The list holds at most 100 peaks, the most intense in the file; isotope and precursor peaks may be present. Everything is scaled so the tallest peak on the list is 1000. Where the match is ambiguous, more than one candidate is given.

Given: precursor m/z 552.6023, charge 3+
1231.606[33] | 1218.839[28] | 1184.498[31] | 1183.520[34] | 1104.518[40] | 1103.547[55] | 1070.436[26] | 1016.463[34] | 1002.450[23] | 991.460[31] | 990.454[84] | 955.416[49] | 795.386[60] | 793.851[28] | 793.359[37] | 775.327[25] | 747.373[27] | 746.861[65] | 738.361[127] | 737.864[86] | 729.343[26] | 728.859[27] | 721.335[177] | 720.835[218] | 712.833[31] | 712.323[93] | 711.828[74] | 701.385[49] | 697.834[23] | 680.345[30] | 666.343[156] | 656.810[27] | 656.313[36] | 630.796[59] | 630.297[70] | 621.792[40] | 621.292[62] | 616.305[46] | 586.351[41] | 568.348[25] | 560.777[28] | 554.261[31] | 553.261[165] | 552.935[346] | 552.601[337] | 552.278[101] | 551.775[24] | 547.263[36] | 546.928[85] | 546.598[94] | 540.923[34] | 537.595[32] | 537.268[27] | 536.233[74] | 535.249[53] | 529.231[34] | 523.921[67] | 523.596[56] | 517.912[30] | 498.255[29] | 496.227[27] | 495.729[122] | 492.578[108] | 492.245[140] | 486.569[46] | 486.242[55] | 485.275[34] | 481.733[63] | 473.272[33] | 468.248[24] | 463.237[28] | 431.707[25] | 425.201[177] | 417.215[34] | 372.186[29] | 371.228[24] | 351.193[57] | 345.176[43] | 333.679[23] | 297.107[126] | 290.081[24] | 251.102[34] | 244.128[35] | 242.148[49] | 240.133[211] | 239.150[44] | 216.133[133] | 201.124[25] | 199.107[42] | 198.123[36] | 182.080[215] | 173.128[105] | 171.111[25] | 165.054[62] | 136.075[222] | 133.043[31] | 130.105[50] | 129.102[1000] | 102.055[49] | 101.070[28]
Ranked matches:
1. SKEKLDC[+57.0215]ELQKDY [very strong]
Mods: carbamidomethylation on C7; Error: -1.3 ppm; Share of listed intensity explained: 55%; Protein match: Calsyntenin-1 (CLSTN1, O94985); Organism: Homo sapiens; Observed mass: 1654.785 Da
Annotated peaks: prec(3+)+i 552.935 | prec(3+) 552.601 | immonium Y 136.075 | y11(2+) 720.835 | y1 182.080 | y11(2+)+i 721.335 | y3 425.201 | y5 666.343 | b2 216.133 | b12(2+)+i 738.361 | y2 297.107 | b8(2+) 495.729 | prec-H2O(3+) 546.598 | y11-NH3(2+) 712.323 | b12(2+) 737.864 | prec-H2O(3+)+i 546.928 | b8 990.454 | y4-NH3 536.233 | y11-H2O(2+) 711.828 | y6 795.386 | b6(2+) 351.193 | b9 1103.547 | y4-H2O 535.249 | b6 701.385 | immonium E 102.055 | y7 955.416 | internal LQ 242.148 | b10(2+) 616.305 | b3 345.176 | b2-NH3 199.107 | b5 586.351 | y10(2+) 656.313 | b2-H2O 198.123 | prec-H2O(3+)+2i 547.263 | internal KD 244.128 | y9 1183.520 | b4 473.272 | b10 1231.606 | b8+i 991.460 | immonium C(cam) 133.043 | b11(2+) 680.345 | internal QKD 372.186 | immonium Q 101.070 | b8(2+)+i 496.227 | y10(2+)+i 656.810 | b12-H2O(2+) 728.859 | y8 1070.436 | b12-NH3(2+) 729.343 | b5-H2O 568.348 | internal EKL 371.228 | internal C[+57.0215]E 290.081 | y5(2+) 333.679

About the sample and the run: The sample was obtained from Homo sapiens. Which fragmentation method? HCD.